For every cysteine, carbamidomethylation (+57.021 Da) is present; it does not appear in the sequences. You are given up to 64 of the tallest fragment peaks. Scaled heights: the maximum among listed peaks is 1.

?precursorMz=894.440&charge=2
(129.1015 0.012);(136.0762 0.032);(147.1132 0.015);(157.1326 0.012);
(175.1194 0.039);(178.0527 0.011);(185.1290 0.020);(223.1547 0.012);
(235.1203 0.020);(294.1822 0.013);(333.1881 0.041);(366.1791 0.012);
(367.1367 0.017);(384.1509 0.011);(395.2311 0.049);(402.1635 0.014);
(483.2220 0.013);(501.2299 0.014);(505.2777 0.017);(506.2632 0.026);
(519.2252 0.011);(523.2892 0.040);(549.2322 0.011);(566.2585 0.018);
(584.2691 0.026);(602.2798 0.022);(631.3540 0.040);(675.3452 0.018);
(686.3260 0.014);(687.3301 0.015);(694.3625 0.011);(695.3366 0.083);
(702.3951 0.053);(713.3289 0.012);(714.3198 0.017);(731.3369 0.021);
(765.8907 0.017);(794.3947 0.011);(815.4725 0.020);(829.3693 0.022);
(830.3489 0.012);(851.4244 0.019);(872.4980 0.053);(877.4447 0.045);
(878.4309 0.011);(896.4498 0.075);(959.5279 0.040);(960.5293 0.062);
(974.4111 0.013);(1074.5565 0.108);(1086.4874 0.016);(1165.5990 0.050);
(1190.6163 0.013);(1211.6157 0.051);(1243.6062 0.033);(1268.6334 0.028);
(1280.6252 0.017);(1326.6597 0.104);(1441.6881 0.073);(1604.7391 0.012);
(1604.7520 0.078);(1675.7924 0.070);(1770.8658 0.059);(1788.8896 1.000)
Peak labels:
| m/z | ion |
|---|---|
| 136.0762 | Y immonium |
| 157.1326 | a2 |
| 175.1194 | y1 |
| 185.1290 | b2 |
| 333.1881 | y3 |
| 367.1367 | int. DGGH |
| 631.3540 | y6 |
| 686.3260 | a7 |
| 702.3951 | y7 |
| 714.3198 | b7 |
| 815.4725 | y8 |
| 872.4980 | y9 |
| 959.5279 | y10 |
| 1074.5565 | y11 |
| 1086.4874 | b11 |
| 1211.6157 | y12 |
| 1268.6334 | y13 |
Best candidate: IAYDGGHDSGLAGQISAR
Conf.: secure
Molecular formula: C75H118N24O27
Calculated mass: 1786.8598 Da
Share of listed intensity explained: 21%
Backbone bonds with an ion: 11 of 17
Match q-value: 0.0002
Protein: Decarboxylase NovR (novR1, A0ABY3YSG9)
Species: Streptomyces rimosus

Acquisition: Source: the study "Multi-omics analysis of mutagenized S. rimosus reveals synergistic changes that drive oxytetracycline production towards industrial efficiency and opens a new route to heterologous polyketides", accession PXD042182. Origin (species): Streptomyces rimosus subsp. rimosus. Sample conditions: material: cells. The proteins had been digested by trypsin. MS used: Q Exactive HF. Fragment peaks have been charge-reduced to 1+ wherever their charge could be determined.